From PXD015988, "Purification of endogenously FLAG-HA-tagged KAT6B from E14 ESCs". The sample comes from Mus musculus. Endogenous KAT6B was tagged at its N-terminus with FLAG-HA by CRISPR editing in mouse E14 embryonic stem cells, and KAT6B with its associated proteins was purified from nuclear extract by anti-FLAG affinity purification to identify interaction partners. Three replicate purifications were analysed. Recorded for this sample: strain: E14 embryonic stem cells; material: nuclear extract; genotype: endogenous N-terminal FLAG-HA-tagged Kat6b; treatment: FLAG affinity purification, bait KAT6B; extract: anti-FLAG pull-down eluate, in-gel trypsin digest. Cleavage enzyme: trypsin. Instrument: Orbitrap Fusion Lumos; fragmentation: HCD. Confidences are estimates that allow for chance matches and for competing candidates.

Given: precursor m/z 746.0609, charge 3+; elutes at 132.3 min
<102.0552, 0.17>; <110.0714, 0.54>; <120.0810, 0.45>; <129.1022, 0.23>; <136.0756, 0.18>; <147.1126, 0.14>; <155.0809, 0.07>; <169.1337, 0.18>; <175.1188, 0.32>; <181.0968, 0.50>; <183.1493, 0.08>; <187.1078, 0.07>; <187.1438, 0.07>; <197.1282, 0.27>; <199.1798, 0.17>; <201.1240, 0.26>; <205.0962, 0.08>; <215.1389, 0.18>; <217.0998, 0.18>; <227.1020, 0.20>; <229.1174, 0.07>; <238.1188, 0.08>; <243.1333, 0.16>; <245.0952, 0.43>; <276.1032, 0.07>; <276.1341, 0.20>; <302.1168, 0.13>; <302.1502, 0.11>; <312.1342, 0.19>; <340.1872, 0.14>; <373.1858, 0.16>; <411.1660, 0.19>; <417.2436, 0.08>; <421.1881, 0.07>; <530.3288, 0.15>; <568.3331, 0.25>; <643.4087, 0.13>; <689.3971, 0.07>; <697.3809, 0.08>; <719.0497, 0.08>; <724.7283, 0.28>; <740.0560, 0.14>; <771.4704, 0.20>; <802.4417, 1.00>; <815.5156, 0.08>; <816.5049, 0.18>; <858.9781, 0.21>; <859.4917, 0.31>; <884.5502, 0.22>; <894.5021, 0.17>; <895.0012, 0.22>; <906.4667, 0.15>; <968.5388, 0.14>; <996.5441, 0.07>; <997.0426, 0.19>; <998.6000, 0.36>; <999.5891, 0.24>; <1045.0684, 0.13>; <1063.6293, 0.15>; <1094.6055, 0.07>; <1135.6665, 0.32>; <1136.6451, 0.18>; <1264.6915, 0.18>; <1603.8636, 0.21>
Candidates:
* M[Oxidation]PGFALPELEHNLQLLIER	99%
Modifications: oxidation on M1 | Elemental formula: C101H162N26O29S | Share of listed intensity explained: 68% | Bonds covered: 16 of 18 | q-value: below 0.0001 | Neutral mass: 2235.161 Da
Labelled peaks: 802.4417 y13++; 110.0714 imm(H); 181.0968 b2-CH4SO; 120.0810 imm(F); 245.0952 b2; 998.6000 y8; 175.1188 y1; 1135.6665 y9; 724.7283 precursor-CH4SO+++; 568.3331 y9++; 884.5502 y7; 895.0012 y15++ iso1; 858.9781 y14++; 1603.8636 y13; 771.4704 y6; 276.1341 int(GFA); 227.1020 int(PE); 1264.6915 y10; 215.1389 int(EL-CO); 217.0998 a2; 102.0552 imm(E); 894.5021 y15++; 243.1333 int(EL); 373.1858 int(PGFA); 530.3288 y4; 340.1872 int(LPE); 740.0560 precursor-H2O+++; 302.1168 b3; 643.4087 y5; 1045.0684 y18++; 302.1502 int(PGF); 238.1188 b3-CH4SO; 205.0962 int(GF); 417.2436 y3; 155.0809 int(PG); 689.3971 y11++; 996.5441 y17++